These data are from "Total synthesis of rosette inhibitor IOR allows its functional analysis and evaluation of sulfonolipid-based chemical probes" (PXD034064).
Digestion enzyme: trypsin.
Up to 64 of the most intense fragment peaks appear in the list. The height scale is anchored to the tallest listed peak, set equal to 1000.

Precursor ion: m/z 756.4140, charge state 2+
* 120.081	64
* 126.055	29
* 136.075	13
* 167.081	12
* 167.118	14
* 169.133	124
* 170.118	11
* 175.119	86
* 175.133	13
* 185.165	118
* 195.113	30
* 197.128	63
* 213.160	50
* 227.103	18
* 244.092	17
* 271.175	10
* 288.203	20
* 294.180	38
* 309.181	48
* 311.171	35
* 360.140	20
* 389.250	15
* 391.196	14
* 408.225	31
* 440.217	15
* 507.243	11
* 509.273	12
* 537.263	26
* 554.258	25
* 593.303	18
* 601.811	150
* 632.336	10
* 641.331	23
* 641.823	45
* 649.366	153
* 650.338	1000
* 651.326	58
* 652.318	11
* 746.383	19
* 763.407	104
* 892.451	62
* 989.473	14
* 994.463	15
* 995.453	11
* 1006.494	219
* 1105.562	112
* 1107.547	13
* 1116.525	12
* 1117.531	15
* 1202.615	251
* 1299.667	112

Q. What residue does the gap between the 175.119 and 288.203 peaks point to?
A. The gap is 113.084, which matches leucine or isoleucine (L/I), residue mass 113.084.

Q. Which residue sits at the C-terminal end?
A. Arginine, written R.

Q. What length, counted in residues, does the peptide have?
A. 13 residues in total.

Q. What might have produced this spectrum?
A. VLPPVNENPYTIR
Confidence: high

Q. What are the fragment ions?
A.
| m/z | ion |
|---|---|
| 136.075 | imm(Y) |
| 167.118 | int PP-CO |
| 169.133 | int PV-CO |
| 175.119 | y1 |
| 185.165 | a2 |
| 195.113 | int PP |
| 197.128 | int PV |
| 213.160 | b2 |
| 244.092 | int NE |
| 271.175 | y2-NH3 |
| 288.203 | y2 |
| 294.180 | int PPV |
| 311.171 | int PVN |
| 389.250 | y3 |
| 408.225 | int PPVN |
| 440.217 | int PVNE |
| 537.263 | int PPVNE |
| 554.258 | int PVNEN |
| 593.303 | y10-NH3 2+ |
| 601.811 | y10 2+ |
| 632.336 | y5-NH3 |
| 641.331 | y11-H2O 2+ |
| 641.823 | y11-NH3 2+ |
| 649.366 | y5 |
| 650.338 | y11 2+ |
| 746.383 | y6-NH3 |
| 763.407 | y6 |
| 892.451 | y7 |
| 989.473 | y8-NH3 |
| 1006.494 | y8 |
| 1105.562 | y9 |
| 1202.615 | y10 |
| 1299.667 | y11 |